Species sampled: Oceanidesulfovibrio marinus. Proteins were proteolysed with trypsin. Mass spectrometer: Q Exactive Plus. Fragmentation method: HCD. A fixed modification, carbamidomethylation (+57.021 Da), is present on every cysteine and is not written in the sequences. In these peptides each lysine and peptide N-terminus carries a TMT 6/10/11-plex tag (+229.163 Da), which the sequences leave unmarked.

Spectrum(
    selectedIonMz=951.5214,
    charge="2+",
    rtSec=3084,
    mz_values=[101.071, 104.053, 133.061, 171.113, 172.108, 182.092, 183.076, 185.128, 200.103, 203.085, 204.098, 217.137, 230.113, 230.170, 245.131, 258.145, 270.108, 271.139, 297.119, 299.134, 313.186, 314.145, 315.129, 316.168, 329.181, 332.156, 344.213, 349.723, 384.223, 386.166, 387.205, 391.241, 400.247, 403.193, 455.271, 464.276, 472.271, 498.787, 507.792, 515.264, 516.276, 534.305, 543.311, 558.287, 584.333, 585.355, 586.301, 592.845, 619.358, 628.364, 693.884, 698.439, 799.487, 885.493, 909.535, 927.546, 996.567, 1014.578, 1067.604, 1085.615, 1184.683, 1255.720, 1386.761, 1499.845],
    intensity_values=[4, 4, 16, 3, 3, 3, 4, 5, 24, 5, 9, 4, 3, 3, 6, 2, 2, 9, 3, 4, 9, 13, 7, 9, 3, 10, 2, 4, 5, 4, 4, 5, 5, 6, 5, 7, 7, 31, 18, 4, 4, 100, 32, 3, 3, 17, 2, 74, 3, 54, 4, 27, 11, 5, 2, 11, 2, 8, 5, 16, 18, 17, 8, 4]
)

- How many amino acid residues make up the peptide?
  Residue count: 16.

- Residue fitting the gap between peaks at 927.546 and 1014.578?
  The separation is 87.032, consistent with serine (S) at residue mass 87.032.

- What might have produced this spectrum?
  1. NQILTQSAVAMLAQAN (confidence 99%)

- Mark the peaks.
  101.071 is imm(Q); 104.053 is imm(M); 133.061 is y(1); 204.098 is y(2); 230.170 is intact tag; 258.145 is SAV internal; 271.139 is AQA internal; 313.186 is LAQ internal; 314.145 is y(3)-H2O; 315.129 is y(3)-NH3; 316.168 is AML internal; 329.181 is SAVA internal; 332.156 is y(3); 344.213 is b(1); 384.223 is LAQA internal; 386.166 is y(4)-NH3; 387.205 is AMLA internal; 403.193 is y(4); 472.271 is b(2); 516.276 is y(5); 585.355 is b(3); 698.439 is b(4); 799.487 is b(5); 909.535 is b(6)-H2O; 927.546 is b(6); 996.567 is b(7)-H2O; 1014.578 is b(7); 1067.604 is b(8)-H2O; 1085.615 is b(8); 1184.683 is b(9); 1255.720 is b(10); 1386.761 is b(11); 1499.845 is b(12)

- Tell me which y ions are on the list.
  y1, y2, y3, y4 and y5.

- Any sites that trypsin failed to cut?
  None.

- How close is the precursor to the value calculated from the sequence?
  Using the theoretical m/z of 951.5194, one obtains an error of +2.1 ppm.